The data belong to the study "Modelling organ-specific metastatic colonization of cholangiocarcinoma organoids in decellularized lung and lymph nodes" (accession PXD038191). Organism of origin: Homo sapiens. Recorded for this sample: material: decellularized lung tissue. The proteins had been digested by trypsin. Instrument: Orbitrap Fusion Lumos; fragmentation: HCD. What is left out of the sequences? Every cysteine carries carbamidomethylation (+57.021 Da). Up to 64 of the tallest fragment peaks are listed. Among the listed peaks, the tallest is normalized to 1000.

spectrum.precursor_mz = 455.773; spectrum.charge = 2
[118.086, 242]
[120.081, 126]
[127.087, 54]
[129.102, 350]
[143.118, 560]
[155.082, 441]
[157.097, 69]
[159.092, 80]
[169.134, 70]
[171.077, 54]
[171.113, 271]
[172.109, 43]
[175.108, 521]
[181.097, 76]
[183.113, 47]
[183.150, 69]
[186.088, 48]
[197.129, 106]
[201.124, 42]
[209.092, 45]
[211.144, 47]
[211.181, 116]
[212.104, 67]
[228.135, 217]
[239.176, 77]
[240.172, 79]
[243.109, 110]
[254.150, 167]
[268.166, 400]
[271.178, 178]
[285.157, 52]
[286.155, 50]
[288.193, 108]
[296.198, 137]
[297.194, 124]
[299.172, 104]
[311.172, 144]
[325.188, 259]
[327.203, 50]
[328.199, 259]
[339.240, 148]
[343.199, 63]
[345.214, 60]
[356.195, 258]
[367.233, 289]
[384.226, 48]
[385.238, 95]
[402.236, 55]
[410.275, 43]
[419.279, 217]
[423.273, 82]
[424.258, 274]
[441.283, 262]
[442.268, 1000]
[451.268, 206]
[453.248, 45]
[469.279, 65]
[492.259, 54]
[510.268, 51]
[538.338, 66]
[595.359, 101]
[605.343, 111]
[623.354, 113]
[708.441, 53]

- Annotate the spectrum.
  288.19 -> y3+, 345.21 -> y4+, 171.11 -> b2+, 268.17 -> b3+, 325.19 -> b4+, 623.35 -> b7+, 327.20 -> y4-H2O+, 605.34 -> b7-H2O+, 143.12 -> a2+, 240.17 -> a3+, 297.19 -> a4+, 595.36 -> a7+

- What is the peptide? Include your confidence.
  GLPGLQGVIG (probable, 90%); or GLPGLQGIVG (unlikely, 5%)
The order of two neighbouring residues is in doubt.